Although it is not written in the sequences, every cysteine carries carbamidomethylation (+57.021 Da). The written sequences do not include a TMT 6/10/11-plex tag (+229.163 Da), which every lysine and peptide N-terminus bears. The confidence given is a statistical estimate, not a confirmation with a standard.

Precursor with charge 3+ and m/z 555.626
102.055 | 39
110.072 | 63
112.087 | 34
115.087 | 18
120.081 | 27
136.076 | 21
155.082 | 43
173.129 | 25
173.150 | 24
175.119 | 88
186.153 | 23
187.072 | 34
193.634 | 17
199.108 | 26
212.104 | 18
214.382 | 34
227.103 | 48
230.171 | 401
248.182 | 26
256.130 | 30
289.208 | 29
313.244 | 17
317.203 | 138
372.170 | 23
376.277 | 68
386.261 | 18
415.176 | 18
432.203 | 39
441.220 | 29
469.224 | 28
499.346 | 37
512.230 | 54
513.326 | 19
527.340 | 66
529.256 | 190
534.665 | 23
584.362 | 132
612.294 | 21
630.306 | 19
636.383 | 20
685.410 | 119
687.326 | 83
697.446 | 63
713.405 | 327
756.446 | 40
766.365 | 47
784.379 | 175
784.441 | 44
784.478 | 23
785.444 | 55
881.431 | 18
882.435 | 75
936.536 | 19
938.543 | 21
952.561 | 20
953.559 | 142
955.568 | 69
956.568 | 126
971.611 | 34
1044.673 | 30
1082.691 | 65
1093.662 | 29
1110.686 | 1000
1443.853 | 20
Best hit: SPLGEAPPGTPPCR (secure)
Mods: only the fixed ones | Backbone bonds with an ion: 11 of 13 | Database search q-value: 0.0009 | Species: Homo sapiens | Residues the ladder does not order: P2-L3, P12-C13
Peak identities: [(102.055, "immonium E"), (112.087, "immonium R-NH3"), (175.119, "y(1)"), (230.171, "tag ion"), (256.130, "internal-PGT"), (289.208, "a(1)"), (317.203, "b(1)"), (386.261, "a(2)"), (415.176, "y(3)-NH3"), (432.203, "y(3)"), (441.220, "y(8)^2+"), (499.346, "a(3)"), (512.230, "y(4)-NH3"), (527.340, "b(3)"), (529.256, "y(4)"), (584.362, "b(4)"), (612.294, "y(5)-H2O"), (630.306, "y(5)"), (685.410, "a(5)"), (687.326, "y(6)"), (713.405, "b(5)"), (756.446, "a(6)"), (766.365, "y(7)-H2O"), (784.379, "y(7)"), (784.441, "b(6)"), (881.431, "y(8)")]

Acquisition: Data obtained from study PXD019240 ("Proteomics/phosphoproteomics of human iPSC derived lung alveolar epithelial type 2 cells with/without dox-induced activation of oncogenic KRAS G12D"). The sample comes from Homo sapiens. Sample conditions: strain: iPSC line with NKX2-1 GFP and SFTPC tdTomato reporters; material: iPSC-derived alveolar epithelial type 2 cells; genotype: doxycycline-inducible KRAS G12D in AAVS1; extract: whole proteome; tmt mix: doxycycline vs vehicle. Proteolysis: trypsin. What were the spectra measured on? Q Exactive HF-X. The software merged each recognised isotope cluster into one peak at charge 1.